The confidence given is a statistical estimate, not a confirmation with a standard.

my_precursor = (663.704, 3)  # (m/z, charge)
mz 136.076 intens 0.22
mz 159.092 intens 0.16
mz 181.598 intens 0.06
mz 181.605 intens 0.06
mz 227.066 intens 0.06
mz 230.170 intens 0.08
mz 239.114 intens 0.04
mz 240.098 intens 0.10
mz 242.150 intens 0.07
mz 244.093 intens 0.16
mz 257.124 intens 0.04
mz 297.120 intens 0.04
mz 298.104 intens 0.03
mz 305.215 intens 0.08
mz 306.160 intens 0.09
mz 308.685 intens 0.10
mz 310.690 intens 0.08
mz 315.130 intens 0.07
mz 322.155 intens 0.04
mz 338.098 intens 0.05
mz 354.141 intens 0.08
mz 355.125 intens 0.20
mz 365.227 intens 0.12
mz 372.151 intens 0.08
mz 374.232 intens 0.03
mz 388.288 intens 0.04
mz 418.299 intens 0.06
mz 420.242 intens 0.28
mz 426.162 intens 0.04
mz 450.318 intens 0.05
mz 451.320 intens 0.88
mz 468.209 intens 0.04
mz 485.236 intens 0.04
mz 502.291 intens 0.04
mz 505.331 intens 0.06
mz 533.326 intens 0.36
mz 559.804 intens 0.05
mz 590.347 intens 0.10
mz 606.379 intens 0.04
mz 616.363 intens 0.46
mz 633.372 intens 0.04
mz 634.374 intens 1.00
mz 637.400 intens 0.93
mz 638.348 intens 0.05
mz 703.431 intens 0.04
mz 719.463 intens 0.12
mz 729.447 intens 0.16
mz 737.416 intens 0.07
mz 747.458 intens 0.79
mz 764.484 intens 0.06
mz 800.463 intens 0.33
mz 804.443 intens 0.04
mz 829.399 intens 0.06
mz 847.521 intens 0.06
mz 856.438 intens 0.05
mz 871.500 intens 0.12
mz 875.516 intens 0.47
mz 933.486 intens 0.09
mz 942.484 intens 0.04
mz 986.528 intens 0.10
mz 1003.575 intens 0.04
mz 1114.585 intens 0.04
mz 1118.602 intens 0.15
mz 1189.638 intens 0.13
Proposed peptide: [TMTpro]-DITLQQDAYWK[TMTpro] - confident, 99%
Modified residues: a TMTpro tag on the N-terminus and a TMTpro tag on K11
Chemical formula: C79[13C]14H143N17[15N]4O26
Backbone bonds with an ion: 10 of 10
Order taken from the database: none
Labelled peaks:
136.08,immonium Y
159.09,immonium W
242.15,int. LQ
244.09,int. QD
257.12,int. QQ
305.22,intact tag
310.69,y2-17^2
315.13,int. QDA
372.15,int. QQD
420.24,b1
451.32,y1
485.24,int. LQQD
505.33,a2
533.33,b2
606.38,a3
616.36,b3-18
634.37,b3
637.40,y2
719.46,a4
729.45,b4-18
747.46,b4
800.46,y3
847.52,a5
871.50,y4
875.52,b5
986.53,y5
1003.58,b6
1114.59,y6
1118.60,b7
1189.64,b8

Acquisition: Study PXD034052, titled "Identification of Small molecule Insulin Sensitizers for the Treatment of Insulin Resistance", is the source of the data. Species of origin: Mus musculus. The sample: multiplex: pooled TMTpro-16plex channels of mixed experimental conditions. Cleaved with trypsin. MS/MS on Orbitrap Eclipse, fragmentation by HCD.